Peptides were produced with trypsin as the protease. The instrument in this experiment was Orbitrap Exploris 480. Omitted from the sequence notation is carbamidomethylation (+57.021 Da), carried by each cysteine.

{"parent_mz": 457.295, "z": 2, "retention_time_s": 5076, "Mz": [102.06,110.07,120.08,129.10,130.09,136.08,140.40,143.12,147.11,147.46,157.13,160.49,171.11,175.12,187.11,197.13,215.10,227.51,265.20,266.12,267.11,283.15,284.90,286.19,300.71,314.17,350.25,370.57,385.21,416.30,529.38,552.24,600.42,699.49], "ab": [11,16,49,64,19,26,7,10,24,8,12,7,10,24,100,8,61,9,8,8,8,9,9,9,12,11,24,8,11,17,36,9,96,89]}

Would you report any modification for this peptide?
No reportable modification.

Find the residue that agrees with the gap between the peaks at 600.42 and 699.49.
The gap amounts to 99.07; the matching residue is valine (V) at residue mass 99.07.

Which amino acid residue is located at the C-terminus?
Arginine, written R.

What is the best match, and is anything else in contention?
DVVALLKR (0.99)

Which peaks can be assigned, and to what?
| m/z | ion |
|---|---|
| 143.12 | internal VA-CO |
| 171.11 | internal VA |
| 175.12 | y1 |
| 187.11 | a2 |
| 215.10 | b2 |
| 265.20 | y4 2+ |
| 286.19 | y2-NH3 |
| 300.71 | y5 2+ |
| 314.17 | b3 |
| 350.25 | y6 2+ |
| 385.21 | b4 |
| 416.30 | y3 |
| 529.38 | y4 |
| 600.42 | y5 |
| 699.49 | y6 |

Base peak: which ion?
The signal at m/z 187.11 is annotated a2: the first 2 residues (DV), charge 1+, minus CO.

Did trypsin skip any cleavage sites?
Missed cleavage count: 1; located after K7.

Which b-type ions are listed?
b2, b3 and b4.